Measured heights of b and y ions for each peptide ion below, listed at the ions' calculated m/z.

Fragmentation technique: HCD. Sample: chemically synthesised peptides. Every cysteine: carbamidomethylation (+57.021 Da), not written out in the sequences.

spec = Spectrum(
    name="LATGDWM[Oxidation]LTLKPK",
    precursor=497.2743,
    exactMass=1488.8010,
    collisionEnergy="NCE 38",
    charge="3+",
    data=[(244.166, 100, "y2"), (185.128, 31, "b2"), (372.261, 26, "y3"), (586.392, 26, "y5"), (699.476, 25, "y6"), (147.113, 17, "y1"), (485.345, 12, "y4"), (846.512, 9, "y7"), (653.347, 4, "y11^2"), (516.799, 4, "y8^2"), (574.313, 3, "y9^2"), (644.304, 2, "b6"), (1032.591, 2, "y8"), (602.823, 2, "y10^2"), (286.176, 2, "b3"), (458.225, 2, "b5"), (1204.639, 1, "y10"), (423.760, 1, "y7^2"), (1147.618, 1, "y9"), (293.700, 1, "y5^2")]
)

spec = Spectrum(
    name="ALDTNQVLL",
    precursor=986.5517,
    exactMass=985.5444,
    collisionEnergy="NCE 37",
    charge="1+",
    data=[(185.128, 100, "b2"), (300.155, 91, "b3"), (401.203, 60, "b4"), (515.246, 56, "b5"), (643.305, 48, "b6"), (245.186, 13, "y2"), (742.373, 5, "b7"), (132.102, 2, "y1")]
)

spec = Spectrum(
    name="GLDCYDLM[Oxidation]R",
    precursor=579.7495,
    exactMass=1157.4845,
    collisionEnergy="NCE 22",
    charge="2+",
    data=[(494.697, 100, "y7^2"), (988.386, 95, "y7"), (713.329, 72, "y5"), (550.265, 47, "y4"), (873.359, 47, "y6"), (171.113, 40, "b2"), (286.140, 29, "b3"), (437.183, 21, "y6^2"), (435.238, 14, "y3"), (322.154, 12, "y2"), (551.239, 11, "y8^2"), (175.119, 10, "y1"), (446.170, 10, "b4"), (609.234, 10, "b5"), (724.261, 4, "b6"), (984.380, 3, "b8"), (837.345, 3, "b7")]
)

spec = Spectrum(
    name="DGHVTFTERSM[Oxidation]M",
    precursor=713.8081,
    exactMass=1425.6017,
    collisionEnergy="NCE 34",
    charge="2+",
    data=[(310.115, 100, "b3"), (1018.433, 38, "y8"), (409.183, 22, "b4"), (917.386, 14, "y7"), (1117.502, 14, "y9"), (770.317, 7, "y6"), (510.231, 7, "b5"), (627.784, 6, "y10^2"), (639.283, 5, "b11^2"), (887.389, 3, "b8"), (540.227, 3, "y4"), (150.058, 2, "y1"), (669.269, 2, "y5"), (565.765, 2, "b10^2"), (657.299, 1, "b6"), (384.126, 1, "y3"), (656.295, 1, "y11^2"), (758.347, 1, "b7")]
)

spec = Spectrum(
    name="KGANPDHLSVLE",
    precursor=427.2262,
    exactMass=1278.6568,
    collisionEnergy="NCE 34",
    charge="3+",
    data=[(148.060, 100, "y1"), (460.733, 52, "b9^2"), (360.675, 39, "b7^2"), (720.342, 19, "b7"), (417.217, 15, "b8^2"), (261.145, 10, "y2"), (583.283, 9, "b6"), (510.267, 5, "b10^2"), (920.458, 4, "b9")]
)

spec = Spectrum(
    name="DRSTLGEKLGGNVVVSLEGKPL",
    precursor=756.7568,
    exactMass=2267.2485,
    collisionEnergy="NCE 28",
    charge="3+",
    data=[(229.155, 100, "y2"), (1020.558, 18, "b20^2"), (928.000, 10, "b18^2"), (713.886, 9, "b14^2"), (664.352, 9, "b13^2"), (759.363, 9, "b7"), (763.420, 8, "b15^2"), (956.510, 7, "b19^2"), (806.936, 5, "b16^2"), (842.498, 5, "y8"), (573.299, 4, "b5"), (941.567, 4, "y9"), (743.430, 4, "y7"), (614.818, 3, "b12^2"), (863.478, 3, "b17^2"), (500.775, 3, "b9^2"), (414.271, 3, "y4"), (887.458, 3, "b8"), (529.285, 2, "b10^2"), (357.250, 2, "y3"), (1000.542, 2, "b9"), (543.314, 2, "y5"), (630.321, 1, "b6"), (272.135, 1, "b2"), (1057.564, 1, "b10"), (460.215, 1, "b4"), (1268.721, 1, "y13"), (132.102, 1, "y1")]
)

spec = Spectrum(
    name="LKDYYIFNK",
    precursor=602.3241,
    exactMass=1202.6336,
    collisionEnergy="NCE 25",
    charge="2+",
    data=[(962.462, 100, "y7"), (147.113, 50, "y1"), (545.782, 46, "y8^2"), (242.186, 30, "b2"), (847.435, 20, "y6"), (408.224, 17, "y3"), (684.372, 16, "y5"), (796.424, 12, "b6"), (261.156, 11, "y2"), (261.158, 11, "y4^2"), (521.308, 10, "y4"), (357.213, 8, "b3"), (943.492, 7, "b7"), (683.340, 7, "b5"), (1090.557, 6, "y8"), (520.277, 5, "b4")]
)

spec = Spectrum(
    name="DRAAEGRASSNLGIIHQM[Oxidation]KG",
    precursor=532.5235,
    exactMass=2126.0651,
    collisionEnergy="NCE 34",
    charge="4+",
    data=[(558.263, 100, "b11^2"), (643.316, 93, "b13^2"), (699.858, 40, "b14^2"), (686.356, 22, "y13^2"), (616.287, 21, "y5"), (501.242, 17, "b10^2"), (756.400, 15, "b15^2"), (308.647, 14, "y5^2"), (365.189, 11, "y6^2"), (543.252, 10, "b5"), (204.134, 9, "y2"), (729.371, 8, "y6"), (550.289, 8, "b16^3"), (592.975, 7, "b17^3"), (614.805, 7, "b12^2"), (479.228, 6, "y4"), (528.947, 5, "y15^3"), (351.170, 4, "y3"), (641.987, 4, "b18^3"), (414.210, 3, "b4"), (457.726, 3, "b9^2"), (421.731, 3, "y7^2"), (450.242, 3, "y8^2"), (899.477, 3, "y8"), (378.691, 3, "b7^2"), (429.213, 2, "b13^3"), (842.455, 2, "y7"), (272.130, 2, "b5^2"), (272.135, 2, "b2"), (824.929, 2, "b16^2"), (410.206, 1, "b12^3"), (343.172, 1, "b3"), (372.511, 1, "b11^3")]
)